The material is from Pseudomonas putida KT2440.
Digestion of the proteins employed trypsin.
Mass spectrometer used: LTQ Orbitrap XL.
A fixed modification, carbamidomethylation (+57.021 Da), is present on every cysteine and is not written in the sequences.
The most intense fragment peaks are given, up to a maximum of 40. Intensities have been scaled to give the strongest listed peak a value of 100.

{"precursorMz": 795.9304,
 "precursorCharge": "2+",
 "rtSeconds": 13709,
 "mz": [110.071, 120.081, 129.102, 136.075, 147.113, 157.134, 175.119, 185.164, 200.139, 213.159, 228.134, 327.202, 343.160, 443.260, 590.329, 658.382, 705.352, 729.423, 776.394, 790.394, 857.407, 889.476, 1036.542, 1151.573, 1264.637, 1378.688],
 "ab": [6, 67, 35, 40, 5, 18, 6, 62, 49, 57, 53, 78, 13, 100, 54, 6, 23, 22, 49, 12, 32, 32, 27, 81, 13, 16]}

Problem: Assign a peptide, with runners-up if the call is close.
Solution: VLNIDFLADFPQAK [near certain, 99%]

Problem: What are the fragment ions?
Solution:
| m/z | ion |
|---|---|
| 443.26 | y4 |
| 1151.57 | y10 |
| 327.20 | b3 |
| 120.08 | imm(F) |
| 185.16 | a2 |
| 213.16 | b2 |
| 590.33 | y5 |
| 228.13 | int LN |
| 200.14 | y2-H2O |
| 776.39 | y7 |
| 129.10 | y1-H2O |
| 889.48 | y8 |
| 1036.54 | y9 |
| 705.35 | y6 |
| 1378.69 | y12 |
| 343.16 | int NID |
| 147.11 | y1 |

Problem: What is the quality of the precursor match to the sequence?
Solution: A theoretical m/z of 795.9299 puts the error at +0.6 ppm.

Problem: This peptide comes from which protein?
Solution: Glutathione S-transferase (PP_0183, Q88RE7), residues 172 to 185.

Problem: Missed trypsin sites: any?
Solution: None were missed.

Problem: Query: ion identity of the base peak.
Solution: m/z 443.260 is y4: the last 4 residues (PQAK), charge 1+.